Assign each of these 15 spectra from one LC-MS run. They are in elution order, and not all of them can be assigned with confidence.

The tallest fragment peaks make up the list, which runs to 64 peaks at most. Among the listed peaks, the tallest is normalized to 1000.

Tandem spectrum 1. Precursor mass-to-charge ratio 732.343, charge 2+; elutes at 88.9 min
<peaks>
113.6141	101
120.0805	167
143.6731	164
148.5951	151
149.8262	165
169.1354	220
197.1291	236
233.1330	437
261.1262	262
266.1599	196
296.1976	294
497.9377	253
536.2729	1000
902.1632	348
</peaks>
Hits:
1. M[+15.9949]LDYFEIPYEK: 60%
Labelled peaks:
- immonium F, 120.0805
- b2-CH4SO, 197.1291
- a2, 233.1330
- b2, 261.1262
- y4, 536.2729

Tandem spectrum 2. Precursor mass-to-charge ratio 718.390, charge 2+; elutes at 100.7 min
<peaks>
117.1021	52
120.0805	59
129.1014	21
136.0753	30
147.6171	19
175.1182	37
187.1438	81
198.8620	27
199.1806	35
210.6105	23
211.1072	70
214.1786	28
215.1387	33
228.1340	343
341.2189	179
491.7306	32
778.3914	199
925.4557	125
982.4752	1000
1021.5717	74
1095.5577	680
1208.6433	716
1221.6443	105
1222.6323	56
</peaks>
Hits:
1. VQLIGFGNFE[+57.0215]VR: 70%
Labelled peaks:
- immonium F, 120.0805
- y1, 175.1182
- b2-NH3, 211.1072
- b2, 228.1340
- b3, 341.2189
- y6, 778.3914
- y7, 925.4557
- y8, 982.4752
- y9, 1095.5577
- y10, 1208.6433

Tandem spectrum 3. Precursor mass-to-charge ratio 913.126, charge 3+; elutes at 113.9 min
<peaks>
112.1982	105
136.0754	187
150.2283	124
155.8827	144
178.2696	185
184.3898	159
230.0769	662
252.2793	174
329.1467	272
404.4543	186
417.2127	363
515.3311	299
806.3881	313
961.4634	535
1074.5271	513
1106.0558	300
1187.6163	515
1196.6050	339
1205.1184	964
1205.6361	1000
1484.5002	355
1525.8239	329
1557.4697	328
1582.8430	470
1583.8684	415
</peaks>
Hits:
1. NDVPTFAIC[+57.0215]HGPQILIDTDDLK[+42.0106]GR: 35%
Labelled peaks:
- b2, 230.0769
- b3, 329.1467
- PTFA internal, 417.2127
- y4, 515.3311
- y8, 961.4634
- y9, 1074.5271
- y19++, 1106.0558
- y10, 1187.6163
- y21-NH3++, 1196.6050
- y21++, 1205.1184
- y13, 1525.8239
- y14, 1582.8430

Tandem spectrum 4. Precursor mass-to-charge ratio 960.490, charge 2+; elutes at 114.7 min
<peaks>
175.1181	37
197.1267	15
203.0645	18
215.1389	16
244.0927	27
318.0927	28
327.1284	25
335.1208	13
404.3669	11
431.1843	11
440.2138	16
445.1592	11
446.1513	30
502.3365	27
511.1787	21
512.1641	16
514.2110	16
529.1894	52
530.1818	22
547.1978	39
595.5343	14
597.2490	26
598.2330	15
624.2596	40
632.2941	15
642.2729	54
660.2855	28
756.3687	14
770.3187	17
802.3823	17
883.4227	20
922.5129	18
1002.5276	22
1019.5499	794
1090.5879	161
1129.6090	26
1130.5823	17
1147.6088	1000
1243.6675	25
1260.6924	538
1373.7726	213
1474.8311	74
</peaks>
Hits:
1. SDDQTLLGAPSGFEITIR: 99%
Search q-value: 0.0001
Labelled peaks:
- y1, 175.1181
- TL-H2O internal, 197.1267
- b2, 203.0645
- TL internal, 215.1389
- DQ internal, 244.0927
- b3, 318.0927
- b4, 446.1513
- y4, 502.3365
- b5-H2O, 529.1894
- b5, 547.1978
- b6-H2O, 642.2729
- b6, 660.2855
- b9-H2O, 883.4227
- y9-NH3, 1002.5276
- y9, 1019.5499
- y10, 1090.5879
- y11-H2O, 1129.6090
- y11-NH3, 1130.5823
- y11, 1147.6088
- y12-NH3, 1243.6675
- y12, 1260.6924
- y13, 1373.7726
- y14, 1474.8311

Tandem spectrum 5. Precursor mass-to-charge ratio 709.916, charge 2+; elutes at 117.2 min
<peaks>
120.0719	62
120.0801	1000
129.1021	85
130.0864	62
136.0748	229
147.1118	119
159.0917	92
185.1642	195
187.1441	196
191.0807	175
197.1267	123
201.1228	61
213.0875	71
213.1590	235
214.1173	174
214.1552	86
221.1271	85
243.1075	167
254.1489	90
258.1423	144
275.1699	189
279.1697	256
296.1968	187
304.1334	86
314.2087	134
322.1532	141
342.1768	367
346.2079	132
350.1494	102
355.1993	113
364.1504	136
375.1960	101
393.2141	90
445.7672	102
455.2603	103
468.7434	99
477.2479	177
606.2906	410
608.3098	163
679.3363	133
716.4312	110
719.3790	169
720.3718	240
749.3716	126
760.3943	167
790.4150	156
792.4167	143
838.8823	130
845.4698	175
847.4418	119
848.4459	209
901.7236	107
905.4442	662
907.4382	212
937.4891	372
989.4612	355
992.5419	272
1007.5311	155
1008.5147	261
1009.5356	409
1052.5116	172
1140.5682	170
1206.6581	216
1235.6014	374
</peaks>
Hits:
1. VLTIFESALAVAGK: 98%
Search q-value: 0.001
Labelled peaks:
- immonium F, 120.0801
- y1-H2O, 129.1021
- y1-NH3, 130.0864
- y1, 147.1118
- a2, 185.1642
- b2, 213.1590
- y3-NH3, 258.1423
- y3, 275.1699
- b3-H2O, 296.1968
- b3, 314.2087
- FES internal, 364.1504
- y8, 716.4312
- y9, 845.4698
- y10, 992.5419
- y12, 1206.6581

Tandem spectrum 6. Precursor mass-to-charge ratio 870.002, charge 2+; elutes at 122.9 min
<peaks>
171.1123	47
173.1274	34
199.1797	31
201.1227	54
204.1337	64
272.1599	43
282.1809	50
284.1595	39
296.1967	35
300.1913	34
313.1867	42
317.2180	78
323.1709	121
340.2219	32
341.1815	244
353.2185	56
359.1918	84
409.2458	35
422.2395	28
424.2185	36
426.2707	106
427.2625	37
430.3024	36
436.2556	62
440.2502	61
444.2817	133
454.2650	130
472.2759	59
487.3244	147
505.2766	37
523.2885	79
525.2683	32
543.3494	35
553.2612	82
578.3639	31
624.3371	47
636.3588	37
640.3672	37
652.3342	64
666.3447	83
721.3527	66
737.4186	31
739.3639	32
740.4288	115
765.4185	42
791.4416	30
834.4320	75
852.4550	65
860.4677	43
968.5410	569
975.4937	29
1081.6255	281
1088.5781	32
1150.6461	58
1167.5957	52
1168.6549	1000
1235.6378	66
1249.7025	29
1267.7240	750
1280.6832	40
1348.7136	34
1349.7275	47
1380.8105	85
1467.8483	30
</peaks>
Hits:
1. LGTSIVSIVEN[-17.0265]GVGLLGK: 70%
Labelled peaks:
- b2, 171.1123
- SI-CO internal, 173.1274
- SI internal, 201.1227
- y2, 204.1337
- b3, 272.1599
- y3-NH3, 300.1913
- y3, 317.2180
- b4-H2O, 341.1815
- b4, 359.1918
- y4, 430.3024
- a5, 444.2817
- b5-H2O, 454.2650
- b5, 472.2759
- y5, 487.3244
- b7-H2O, 640.3672
- y8, 740.4288
- y10, 968.5410
- y11, 1081.6255
- y12-H2O, 1150.6461
- y12, 1168.6549
- y13-H2O, 1249.7025
- y13, 1267.7240
- y14, 1380.8105
- y15, 1467.8483

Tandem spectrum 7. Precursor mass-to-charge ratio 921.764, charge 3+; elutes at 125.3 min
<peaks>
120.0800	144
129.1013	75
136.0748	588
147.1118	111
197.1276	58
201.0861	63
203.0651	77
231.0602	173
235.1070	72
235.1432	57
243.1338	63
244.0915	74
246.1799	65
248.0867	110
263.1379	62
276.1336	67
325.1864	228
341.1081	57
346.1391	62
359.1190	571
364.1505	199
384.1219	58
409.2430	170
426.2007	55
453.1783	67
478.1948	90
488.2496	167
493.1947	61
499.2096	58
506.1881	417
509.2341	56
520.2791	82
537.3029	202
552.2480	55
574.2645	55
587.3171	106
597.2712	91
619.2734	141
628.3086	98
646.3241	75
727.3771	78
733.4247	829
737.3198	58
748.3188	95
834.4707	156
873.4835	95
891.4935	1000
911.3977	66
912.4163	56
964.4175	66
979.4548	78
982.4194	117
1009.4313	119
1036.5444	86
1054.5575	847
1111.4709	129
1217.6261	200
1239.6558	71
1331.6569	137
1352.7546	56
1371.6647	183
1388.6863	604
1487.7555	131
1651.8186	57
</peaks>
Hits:
1. DDQFIEYAEYVGNYYGTPVQYVK at M+2: 99%
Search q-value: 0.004
Labelled peaks:
- immonium F, 120.0800
- y1-H2O, 129.1013
- immonium Y, 136.0748
- y1, 147.1118
- PV internal, 197.1276
- AE internal, 201.0861
- a2, 203.0651
- b2, 231.0602
- YA internal, 235.1070
- YV-CO internal, 235.1432
- IE internal, 243.1338
- DQ internal, 244.0915
- y2, 246.1799
- YV internal, 263.1379
- QF internal, 276.1336
- PVQ internal, 325.1864
- b3-H2O, 341.1081
- EYA-H2O internal, 346.1391
- b3, 359.1190
- EYA internal, 364.1505
- y3, 409.2430
- a4, 478.1948
- PVQY internal, 488.2496
- EYAE internal, 493.1947
- b4, 506.1881
- y4-NH3, 520.2791
- y4, 537.3029
- PVQYV internal, 587.3171
- b5, 619.2734
- y6, 733.4247
- b6, 748.3188
- y7, 834.4707
- y8-H2O, 873.4835
- y8, 891.4935
- b8-H2O, 964.4175
- b8, 982.4194
- y9-H2O, 1036.5444
- y9, 1054.5575
- b9, 1111.4709
- y10, 1217.6261
- y11, 1331.6569
- y12-NH3, 1371.6647
- y12, 1388.6863
- y13, 1487.7555

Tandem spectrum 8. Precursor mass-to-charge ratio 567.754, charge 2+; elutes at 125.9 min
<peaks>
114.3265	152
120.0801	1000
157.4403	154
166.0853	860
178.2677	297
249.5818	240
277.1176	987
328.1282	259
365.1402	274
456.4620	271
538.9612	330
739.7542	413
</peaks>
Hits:
1. EFSISFEEF: 50%
Labelled peaks:
- immonium F, 120.0801
- y1, 166.0853
- b2, 277.1176

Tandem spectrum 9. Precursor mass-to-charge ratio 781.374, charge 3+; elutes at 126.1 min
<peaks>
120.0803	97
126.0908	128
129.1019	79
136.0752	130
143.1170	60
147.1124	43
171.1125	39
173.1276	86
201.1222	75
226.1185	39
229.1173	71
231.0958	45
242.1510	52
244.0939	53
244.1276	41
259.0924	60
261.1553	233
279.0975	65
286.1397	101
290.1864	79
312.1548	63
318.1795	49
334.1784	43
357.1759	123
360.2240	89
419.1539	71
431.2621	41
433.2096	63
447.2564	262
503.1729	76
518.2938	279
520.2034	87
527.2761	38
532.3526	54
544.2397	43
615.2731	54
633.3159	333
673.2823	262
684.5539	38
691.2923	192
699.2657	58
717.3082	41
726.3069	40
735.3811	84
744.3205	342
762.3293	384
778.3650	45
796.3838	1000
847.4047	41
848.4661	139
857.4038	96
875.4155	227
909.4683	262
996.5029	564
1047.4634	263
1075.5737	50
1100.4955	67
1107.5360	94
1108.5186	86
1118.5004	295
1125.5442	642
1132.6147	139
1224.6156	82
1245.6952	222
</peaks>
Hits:
1. EEFDK[+42.0106]ALGDAVESIYDASVNK: 90%
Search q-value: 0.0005
Labelled peaks:
- immonium F, 120.0803
- immonium K(ac)-NH3, 126.0908
- y1-H2O, 129.1019
- immonium Y, 136.0752
- immonium K(ac), 143.1170
- y1, 147.1124
- LG internal, 171.1125
- SI-CO internal, 173.1276
- SI internal, 201.1222
- VE internal, 229.1173
- a2, 231.0958
- K[+42.0106]A internal, 242.1510
- GDA internal, 244.0939
- y2-NH3, 244.1276
- b2, 259.0924
- y2, 261.1553
- YD internal, 279.0975
- DK[+42.0106] internal, 286.1397
- DK[+42.0106]A internal, 357.1759
- y3, 360.2240
- FDK[+42.0106] internal, 433.2096
- y4, 447.2564
- b4-H2O, 503.1729
- y5, 518.2938
- y6, 633.3159
- b5-H2O, 673.2823
- b5, 691.2923
- b6-H2O, 744.3205
- b6, 762.3293
- y7, 796.3838
- b7-H2O, 857.4038
- b7, 875.4155
- y8, 909.4683
- y9, 996.5029
- b9, 1047.4634
- b10-H2O, 1100.4955
- y10-H2O, 1107.5360
- y10-NH3, 1108.5186
- b10, 1118.5004
- y10, 1125.5442
- y11, 1224.6156

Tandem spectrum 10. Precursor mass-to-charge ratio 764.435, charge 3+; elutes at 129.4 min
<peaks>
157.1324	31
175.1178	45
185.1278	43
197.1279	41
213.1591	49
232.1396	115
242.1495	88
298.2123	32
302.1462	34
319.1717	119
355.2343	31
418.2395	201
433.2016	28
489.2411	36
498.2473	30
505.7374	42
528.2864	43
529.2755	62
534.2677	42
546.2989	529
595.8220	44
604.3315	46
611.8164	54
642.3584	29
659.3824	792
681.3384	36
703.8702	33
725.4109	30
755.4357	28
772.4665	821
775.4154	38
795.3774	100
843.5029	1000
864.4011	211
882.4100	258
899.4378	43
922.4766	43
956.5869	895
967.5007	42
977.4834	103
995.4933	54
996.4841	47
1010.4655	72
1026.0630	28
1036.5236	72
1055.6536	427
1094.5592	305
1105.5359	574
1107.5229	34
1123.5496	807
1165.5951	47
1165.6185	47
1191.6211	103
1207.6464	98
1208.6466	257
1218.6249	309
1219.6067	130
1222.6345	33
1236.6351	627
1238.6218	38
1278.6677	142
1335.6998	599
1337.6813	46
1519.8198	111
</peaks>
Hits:
1. AGIPLGHEFNSLVLAILQVSGR: 99%
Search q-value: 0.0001
Labelled peaks:
- LA-CO internal, 157.1324
- y1, 175.1178
- LA internal, 185.1278
- LV internal, 213.1591
- y2, 232.1396
- b3, 242.1495
- LAI internal, 298.2123
- y3-NH3, 302.1462
- y3, 319.1717
- ILQ internal, 355.2343
- y4, 418.2395
- y5-H2O, 528.2864
- y5-NH3, 529.2755
- PLGHE internal, 534.2677
- y5, 546.2989
- y6-NH3, 642.3584
- y6, 659.3824
- PLGHEF internal, 681.3384
- y7-NH3, 755.4357
- y7, 772.4665
- b8, 775.4154
- y8, 843.5029
- b9, 922.4766
- y9, 956.5869
- b10, 1036.5236
- y10, 1055.6536
- b11-H2O, 1105.5359
- b11, 1123.5496
- a12, 1208.6466
- b12-H2O, 1218.6249
- b12-NH3, 1219.6067
- b12, 1236.6351
- b13, 1335.6998
- b15, 1519.8198

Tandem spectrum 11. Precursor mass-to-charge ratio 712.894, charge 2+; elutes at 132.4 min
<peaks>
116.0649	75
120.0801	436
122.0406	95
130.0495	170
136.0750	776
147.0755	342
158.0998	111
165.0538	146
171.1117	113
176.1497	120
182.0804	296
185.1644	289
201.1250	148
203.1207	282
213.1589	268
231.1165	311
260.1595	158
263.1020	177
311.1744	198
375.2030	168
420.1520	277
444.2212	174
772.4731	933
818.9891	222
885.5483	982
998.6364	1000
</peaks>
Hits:
1. FLNVSSLIQYIQ: 65%
Labelled peaks:
- immonium F, 120.0801
- y1-NH3, 130.0495
- immonium Y, 136.0750
- y1, 147.0755
- y2, 260.1595
- b3, 375.2030

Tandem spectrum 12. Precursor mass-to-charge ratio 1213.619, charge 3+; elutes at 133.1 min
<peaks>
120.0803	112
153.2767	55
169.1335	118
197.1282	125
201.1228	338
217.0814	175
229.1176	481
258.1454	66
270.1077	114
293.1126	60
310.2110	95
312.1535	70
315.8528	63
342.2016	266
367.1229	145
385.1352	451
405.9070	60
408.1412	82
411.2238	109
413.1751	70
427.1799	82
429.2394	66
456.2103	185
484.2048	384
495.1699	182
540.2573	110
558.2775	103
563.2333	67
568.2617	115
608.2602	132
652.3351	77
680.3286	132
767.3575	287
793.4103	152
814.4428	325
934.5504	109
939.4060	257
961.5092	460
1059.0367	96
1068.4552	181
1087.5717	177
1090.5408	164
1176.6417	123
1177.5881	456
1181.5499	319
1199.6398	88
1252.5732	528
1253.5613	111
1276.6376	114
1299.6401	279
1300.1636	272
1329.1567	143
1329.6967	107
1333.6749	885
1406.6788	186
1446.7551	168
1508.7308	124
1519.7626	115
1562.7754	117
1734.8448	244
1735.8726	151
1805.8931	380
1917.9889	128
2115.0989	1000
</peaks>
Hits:
1. GSQSAINQM[+15.9949]IDYISPEGSIALLGVSEFPVEVNTR at M+1: 55%
Labelled peaks:
- immonium F, 120.0803
- GSI internal, 258.1454
- b5-H2O, 413.1751
- y7, 814.4428
- y8, 961.5092
- y9, 1090.5408
- y10, 1177.5881
- y11, 1276.6376
- y12, 1333.6749
- y13, 1446.7551

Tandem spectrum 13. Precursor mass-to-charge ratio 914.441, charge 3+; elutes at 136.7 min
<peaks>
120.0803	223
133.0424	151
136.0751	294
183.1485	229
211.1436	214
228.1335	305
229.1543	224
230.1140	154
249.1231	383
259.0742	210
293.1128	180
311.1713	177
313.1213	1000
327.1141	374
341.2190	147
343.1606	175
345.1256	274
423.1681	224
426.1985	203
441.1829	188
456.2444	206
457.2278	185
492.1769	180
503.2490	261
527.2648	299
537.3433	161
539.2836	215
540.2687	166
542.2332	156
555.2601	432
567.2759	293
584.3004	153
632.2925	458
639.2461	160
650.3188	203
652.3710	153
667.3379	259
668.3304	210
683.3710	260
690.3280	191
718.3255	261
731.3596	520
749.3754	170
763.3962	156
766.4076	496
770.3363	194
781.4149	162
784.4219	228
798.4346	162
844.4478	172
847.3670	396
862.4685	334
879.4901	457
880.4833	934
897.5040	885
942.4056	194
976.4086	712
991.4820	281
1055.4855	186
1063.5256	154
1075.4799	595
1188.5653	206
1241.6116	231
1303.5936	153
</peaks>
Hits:
1. VQLDNLTLPSC[+57.0215]PLYEEVLDTQM[+15.9949]F: 99%
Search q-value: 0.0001
Labelled peaks:
- immonium F, 120.0803
- immonium C(cam), 133.0424
- immonium Y, 136.0751
- b2, 228.1335
- y2-CH4SO, 249.1231
- y2, 313.1213
- b3, 341.2190
- LDN internal, 343.1606
- y3-H2O, 423.1681
- y3, 441.1829
- b4, 456.2444
- EVLD internal, 457.2278
- DTQM[+15.9949] internal, 492.1769
- PLYE internal, 503.2490
- y4, 542.2332
- PSC[+57.0215]PL internal, 555.2601
- PLYEE internal, 632.2925
- y5-H2O, 639.2461
- b6, 683.3710
- PSC[+57.0215]PLY internal, 718.3255
- PLYEEV internal, 731.3596
- b7-H2O, 766.4076
- y6, 770.3363
- b7, 784.4219
- b8-H2O, 879.4901
- b8-NH3, 880.4833
- b8, 897.5040
- b11, 1241.6116

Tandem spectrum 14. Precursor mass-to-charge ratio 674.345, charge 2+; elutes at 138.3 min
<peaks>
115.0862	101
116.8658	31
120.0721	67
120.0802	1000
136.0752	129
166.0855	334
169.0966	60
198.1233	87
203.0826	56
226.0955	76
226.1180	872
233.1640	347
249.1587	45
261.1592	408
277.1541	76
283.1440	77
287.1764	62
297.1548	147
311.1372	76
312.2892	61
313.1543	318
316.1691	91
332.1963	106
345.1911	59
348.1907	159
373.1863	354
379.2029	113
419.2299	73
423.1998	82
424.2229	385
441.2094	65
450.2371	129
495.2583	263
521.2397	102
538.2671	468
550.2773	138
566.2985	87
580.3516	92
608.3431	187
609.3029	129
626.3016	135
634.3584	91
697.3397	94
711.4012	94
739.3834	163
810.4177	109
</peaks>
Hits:
1. LFYLAMAPQFF: 99%
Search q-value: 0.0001
Labelled peaks:
- immonium F, 120.0802
- immonium Y, 136.0752
- y1, 166.0855
- AP internal, 169.0966
- PQ-CO internal, 198.1233
- AM internal, 203.0826
- PQ internal, 226.1180
- a2, 233.1640
- YL-CO internal, 249.1587
- b2, 261.1592
- YL internal, 277.1541
- FY-CO internal, 283.1440
- APQ internal, 297.1548
- FY internal, 311.1372
- y2, 313.1543
- LAM internal, 316.1691
- YLA internal, 348.1907
- PQF internal, 373.1863
- y3-H2O, 423.1998
- b3, 424.2229
- y3, 441.2094
- FYLA internal, 495.2583
- y4-NH3, 521.2397
- y4, 538.2671
- a5, 580.3516
- b5, 608.3431
- y5, 609.3029
- b6, 739.3834
- b7, 810.4177

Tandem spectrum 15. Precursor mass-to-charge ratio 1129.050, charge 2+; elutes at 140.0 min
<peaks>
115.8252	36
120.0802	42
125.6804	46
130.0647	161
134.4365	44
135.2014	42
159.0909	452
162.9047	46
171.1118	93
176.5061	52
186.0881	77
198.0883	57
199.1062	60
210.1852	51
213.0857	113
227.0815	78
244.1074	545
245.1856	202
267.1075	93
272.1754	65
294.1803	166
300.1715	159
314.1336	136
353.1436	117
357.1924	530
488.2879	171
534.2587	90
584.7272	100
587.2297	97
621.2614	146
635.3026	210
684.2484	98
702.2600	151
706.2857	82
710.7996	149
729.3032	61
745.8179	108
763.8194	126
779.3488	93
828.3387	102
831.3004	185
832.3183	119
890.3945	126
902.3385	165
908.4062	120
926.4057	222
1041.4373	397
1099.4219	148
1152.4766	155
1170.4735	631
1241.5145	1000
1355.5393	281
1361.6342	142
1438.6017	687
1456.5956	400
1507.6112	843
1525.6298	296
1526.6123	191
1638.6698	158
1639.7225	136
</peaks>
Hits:
1. EPLPDTGSEDEANTSLIWGLL: 90%
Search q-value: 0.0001
Labelled peaks:
- immonium W, 159.0909
- GL internal, 171.1118
- AN internal, 186.0881
- a2, 199.1062
- PD internal, 213.0857
- WG internal, 244.1074
- y2, 245.1856
- IW-CO internal, 272.1754
- IW internal, 300.1715
- PDT internal, 314.1336
- IWG internal, 357.1924
- y4, 488.2879
- b5-H2O, 534.2587
- PDTGSE internal, 587.2297
- b6-H2O, 635.3026
- b8-H2O, 779.3488
- b9-H2O, 908.4062
- b9, 926.4057
- b10, 1041.4373
- b11-H2O, 1152.4766
- b11, 1170.4735
- b12, 1241.5145
- b13, 1355.5393
- b14-H2O, 1438.6017
- b14, 1456.5956
- b15-H2O, 1525.6298
- b15-NH3, 1526.6123

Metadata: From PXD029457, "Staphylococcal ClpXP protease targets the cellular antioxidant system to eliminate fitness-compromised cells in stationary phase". The sample was prepared from Staphylococcus aureus. The peptides come from proteins digested with trypsin. The spectra were recorded on Orbitrap Fusion Lumos.